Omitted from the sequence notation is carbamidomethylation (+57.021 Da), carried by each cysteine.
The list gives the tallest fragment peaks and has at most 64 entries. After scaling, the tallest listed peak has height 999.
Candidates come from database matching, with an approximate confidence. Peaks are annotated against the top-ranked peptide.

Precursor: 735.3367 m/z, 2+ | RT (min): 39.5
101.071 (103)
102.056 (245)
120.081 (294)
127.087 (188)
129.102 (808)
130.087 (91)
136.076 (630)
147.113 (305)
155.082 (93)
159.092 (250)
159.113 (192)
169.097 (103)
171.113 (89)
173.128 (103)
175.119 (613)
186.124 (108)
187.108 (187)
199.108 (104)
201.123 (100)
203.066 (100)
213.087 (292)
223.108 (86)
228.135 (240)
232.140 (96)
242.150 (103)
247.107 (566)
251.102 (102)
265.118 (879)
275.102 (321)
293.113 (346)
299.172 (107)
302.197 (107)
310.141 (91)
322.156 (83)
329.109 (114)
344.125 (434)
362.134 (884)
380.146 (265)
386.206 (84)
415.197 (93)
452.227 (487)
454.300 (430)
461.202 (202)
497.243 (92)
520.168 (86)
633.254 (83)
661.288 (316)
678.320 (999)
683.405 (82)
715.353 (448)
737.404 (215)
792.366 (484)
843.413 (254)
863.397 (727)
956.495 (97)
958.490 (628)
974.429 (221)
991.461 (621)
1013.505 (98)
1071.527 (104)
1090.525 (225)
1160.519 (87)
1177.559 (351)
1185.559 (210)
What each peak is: Imm-Q at 101.071, a1 at 102.056, Imm-Y at 136.076, int. SV-CO at 159.113, int. SV-H2O at 169.097, int. SV at 187.108, int. YS-CO at 223.108, int. VQ at 228.135, int. YS at 251.102, a2 at 265.118, b2-H2O at 275.102, b2 at 293.113, int. VQA at 299.172, b3-H2O at 362.134, b3 at 380.146, int. SVQA at 386.206, y4 at 452.227, b4-H2O at 461.202, b6-NH3 at 661.288, b6 at 678.320, b7 at 792.366, y8 at 863.397, y9-NH3 at 974.429, y9 at 991.461, y10 at 1090.525, y11-NH3 at 1160.519, y11 at 1177.559
Best match: (+42.01)-SYSVQANPEGGRY
Estimated confidence: 65%
Neutral mass: 1468.659 Da

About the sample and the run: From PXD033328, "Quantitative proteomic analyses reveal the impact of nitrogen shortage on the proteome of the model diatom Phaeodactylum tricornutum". The biological source of the sample is Phaeodactylum tricornutum. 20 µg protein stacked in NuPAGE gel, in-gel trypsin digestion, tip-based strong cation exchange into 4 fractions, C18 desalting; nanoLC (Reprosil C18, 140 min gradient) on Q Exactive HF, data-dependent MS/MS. Recorded for this sample: strain: Pt1 CCMP2561; material: cells; time: 7 days. Digestion: trypsin. Run on Q Exactive HF, fragmented with HCD.